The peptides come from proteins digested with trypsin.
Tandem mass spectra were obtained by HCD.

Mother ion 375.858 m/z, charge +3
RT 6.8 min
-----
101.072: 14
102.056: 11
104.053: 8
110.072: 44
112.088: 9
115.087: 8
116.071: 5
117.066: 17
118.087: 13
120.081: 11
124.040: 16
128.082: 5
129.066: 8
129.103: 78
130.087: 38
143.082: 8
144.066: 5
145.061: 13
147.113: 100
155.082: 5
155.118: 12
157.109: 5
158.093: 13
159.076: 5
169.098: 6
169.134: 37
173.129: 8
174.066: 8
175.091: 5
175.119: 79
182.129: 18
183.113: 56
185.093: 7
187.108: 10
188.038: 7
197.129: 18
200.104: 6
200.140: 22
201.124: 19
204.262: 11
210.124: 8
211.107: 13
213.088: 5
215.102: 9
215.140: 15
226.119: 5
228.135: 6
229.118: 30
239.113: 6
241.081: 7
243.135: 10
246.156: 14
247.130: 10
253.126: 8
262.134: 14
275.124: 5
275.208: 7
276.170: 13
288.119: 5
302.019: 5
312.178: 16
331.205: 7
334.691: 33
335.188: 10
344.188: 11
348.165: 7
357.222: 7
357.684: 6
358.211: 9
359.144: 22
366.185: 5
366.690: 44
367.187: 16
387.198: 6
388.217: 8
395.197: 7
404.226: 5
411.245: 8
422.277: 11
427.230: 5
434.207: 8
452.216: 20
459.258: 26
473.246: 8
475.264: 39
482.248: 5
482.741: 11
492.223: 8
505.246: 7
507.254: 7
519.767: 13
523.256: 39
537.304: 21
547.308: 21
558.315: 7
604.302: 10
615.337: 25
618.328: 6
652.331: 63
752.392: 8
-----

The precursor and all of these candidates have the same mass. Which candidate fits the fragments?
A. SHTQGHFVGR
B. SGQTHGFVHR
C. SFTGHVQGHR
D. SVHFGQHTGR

Choice B, SGQTHGFVHR. Matching the b and y ions to the spectrum gives 4 for A, 9 for B, 3 for C and 3 for D.

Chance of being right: 0.99
Labelled peaks:
* 175.119 = y1 +R
* 312.178 = y2 +H
* 411.245 = y3 +V
* 558.315 = y4 +F
* 615.337 = y5 +G
* 752.392 = y6 +H
* 427.230 = y7^2 +T
* 519.767 = y9^2 +GQ
* 145.061 = b2 +SG
* 157.109 = y1-H2O
* 158.093 = y1-NH3
* 482.248 = y8-H2O^2
* 482.741 = y8-NH3^2
* 117.066 = a2
* 101.072 = imm Q
* 110.072 = imm H
* 112.088 = imm R-NH3
* 120.081 = imm F